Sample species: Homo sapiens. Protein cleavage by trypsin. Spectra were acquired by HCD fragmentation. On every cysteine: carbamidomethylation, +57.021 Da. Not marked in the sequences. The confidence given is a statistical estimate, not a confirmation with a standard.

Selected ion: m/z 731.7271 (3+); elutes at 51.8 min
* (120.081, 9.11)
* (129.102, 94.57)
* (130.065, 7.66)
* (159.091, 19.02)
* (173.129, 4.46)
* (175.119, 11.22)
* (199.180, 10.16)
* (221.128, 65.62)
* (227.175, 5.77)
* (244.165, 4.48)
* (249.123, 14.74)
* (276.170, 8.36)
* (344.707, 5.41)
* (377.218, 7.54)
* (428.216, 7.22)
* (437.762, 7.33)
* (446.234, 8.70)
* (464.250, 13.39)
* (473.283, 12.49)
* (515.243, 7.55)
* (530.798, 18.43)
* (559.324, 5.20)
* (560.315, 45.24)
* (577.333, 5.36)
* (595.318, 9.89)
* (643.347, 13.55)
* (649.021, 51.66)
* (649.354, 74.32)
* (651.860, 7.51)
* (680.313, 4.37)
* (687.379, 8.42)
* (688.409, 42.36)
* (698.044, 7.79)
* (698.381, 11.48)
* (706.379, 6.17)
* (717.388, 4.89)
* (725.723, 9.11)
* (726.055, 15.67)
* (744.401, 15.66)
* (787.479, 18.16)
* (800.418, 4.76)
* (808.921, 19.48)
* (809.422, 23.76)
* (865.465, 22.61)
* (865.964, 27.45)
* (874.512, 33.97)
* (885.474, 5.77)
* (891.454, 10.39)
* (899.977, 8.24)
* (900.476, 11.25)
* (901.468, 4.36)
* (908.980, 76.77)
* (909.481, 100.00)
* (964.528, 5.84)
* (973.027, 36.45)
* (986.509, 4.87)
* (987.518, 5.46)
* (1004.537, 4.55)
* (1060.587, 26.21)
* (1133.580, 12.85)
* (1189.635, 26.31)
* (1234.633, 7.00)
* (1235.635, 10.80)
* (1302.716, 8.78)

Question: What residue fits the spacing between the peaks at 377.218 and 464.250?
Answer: The gap is 87.032, which matches serine (S), residue mass 87.032.

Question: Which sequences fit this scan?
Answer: TFKSLENAIEWSVKSGQIR - 99%

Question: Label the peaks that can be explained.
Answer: F immonium at 120.081, W immonium at 159.091, y1 at 175.119, a2 at 221.128, b2 at 249.123, internal FK at 276.170, y6++ at 344.707, b3 at 377.218, internal LENA at 428.216, y8++ at 437.762, b8++ at 446.234, b4 at 464.250, y4 at 473.283, y9++ at 530.798, b5-H2O at 559.324, y5 at 560.315, b5 at 577.333, y10++ at 595.318, y11-NH3++ at 643.347, y17+++ at 649.021, y17+++ 13C at 649.354, y11++ at 651.860, y12++ at 687.379, y6 at 688.409, y18+++ at 698.044, y18+++ 13C at 698.381, b6 at 706.379, precursor-H2O+++ at 725.723, precursor-NH3+++ at 726.055, y13++ at 744.401, y7 at 787.479, y14++ at 808.921, y14++ 13C at 809.422, y15++ at 865.465, y15++ 13C at 865.964, y8 at 874.512, b8 at 891.454, y16-H2O++ at 899.977, y16-H2O++ 13C at 900.476, y16++ at 908.980, y16++ 13C at 909.481, y17++ at 973.027, b9-NH3 at 987.518, b9 at 1004.537, y9 at 1060.587, b10 at 1133.580, y10 at 1189.635, y11 at 1302.716